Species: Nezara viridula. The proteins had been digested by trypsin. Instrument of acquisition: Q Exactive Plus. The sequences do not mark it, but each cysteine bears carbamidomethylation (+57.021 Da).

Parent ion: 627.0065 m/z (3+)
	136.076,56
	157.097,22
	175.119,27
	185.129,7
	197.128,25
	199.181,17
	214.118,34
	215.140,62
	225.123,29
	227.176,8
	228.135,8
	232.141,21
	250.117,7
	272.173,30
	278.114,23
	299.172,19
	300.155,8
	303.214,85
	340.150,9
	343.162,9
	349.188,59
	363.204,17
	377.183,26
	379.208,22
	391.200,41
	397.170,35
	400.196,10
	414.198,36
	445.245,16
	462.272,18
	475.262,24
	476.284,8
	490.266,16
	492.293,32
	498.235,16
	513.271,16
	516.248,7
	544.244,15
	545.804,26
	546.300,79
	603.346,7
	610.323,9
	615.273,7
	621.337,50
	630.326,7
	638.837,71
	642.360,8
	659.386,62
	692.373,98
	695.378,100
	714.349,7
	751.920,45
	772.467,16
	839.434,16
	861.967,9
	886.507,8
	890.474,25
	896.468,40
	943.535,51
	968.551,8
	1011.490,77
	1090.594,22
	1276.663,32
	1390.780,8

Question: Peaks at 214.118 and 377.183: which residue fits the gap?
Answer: The gap amounts to 163.065; the matching residue is tyrosine (Y) at residue mass 163.063.

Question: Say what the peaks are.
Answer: 175.12 y1 +R; 303.21 y2 +K; 475.26 y4 +GD; 546.30 y5 +A; 659.39 y6 +I; 772.47 y7 +L; 886.51 y8 +N; 943.54 y9 +G; 1090.59 y10 +F; 545.80 y10²⁺; 610.32 y11²⁺ +E; 1276.66 y12 +G; 638.84 y12²⁺; 695.38 y13²⁺ +L; 751.92 y14²⁺ +I; 861.97 y16²⁺ +GY; 890.47 y17²⁺ +G; 157.10 b2 +VG; 214.12 b3 +G; 377.18 b4 +Y; 490.27 b5 +I; 603.35 b6 +L; 630.33 y12-NH3²⁺; 642.36 b7-H2O; 349.19 a4; 462.27 a5; 621.34 p-NH3³⁺; 185.13 internal IA; 199.18 internal IL-CO; 227.18 internal IL; 228.14 internal NL; 278.11 internal GGY; 300.16 internal LGE; 391.20 internal GGYI; 136.08 imm Y

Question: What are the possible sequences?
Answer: VGGYILGEFGNLIAGDKR
Probability: 99%

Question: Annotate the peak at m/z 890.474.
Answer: Peak at m/z 890.474, assigned y17²⁺: the last 17 residues (GGYILGEFGNLIAGDKR), charge 2+.

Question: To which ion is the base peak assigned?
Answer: Ion: y13²⁺. m/z: 695.378. Corresponds to the last 13 residues (LGEFGNLIAGDKR), charge 2+.

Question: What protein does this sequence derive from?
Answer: AP-2 complex subunit alpha (NEZAVI_LOCUS3715, A0A9P0EAN5), residues 498 to 515.